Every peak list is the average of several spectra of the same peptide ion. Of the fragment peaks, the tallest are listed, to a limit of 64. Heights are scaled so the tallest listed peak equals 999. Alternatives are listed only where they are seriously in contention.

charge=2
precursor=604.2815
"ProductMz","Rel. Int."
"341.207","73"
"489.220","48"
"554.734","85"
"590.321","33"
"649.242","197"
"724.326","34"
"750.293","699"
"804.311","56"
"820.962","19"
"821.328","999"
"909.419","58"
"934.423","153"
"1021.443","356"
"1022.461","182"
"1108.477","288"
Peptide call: VSSLATC[Carbamidomethyl]C[Carbamidomethyl]GPR 99%
Chemical formula: C47H82N16O17S2 | Theoretical neutral mass: 1206.5485 Da
Explained peaks:
m/z 489.22: y4
m/z 554.73: y10++
m/z 649.24: y5
m/z 750.29: y6
m/z 804.31: y7-NH3
m/z 821.33: y7
m/z 934.42: y8
m/z 1021.44: y9
m/z 1022.46: y9 isotope
m/z 1108.48: y10

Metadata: The material is from Zea mays. These are CID spectra.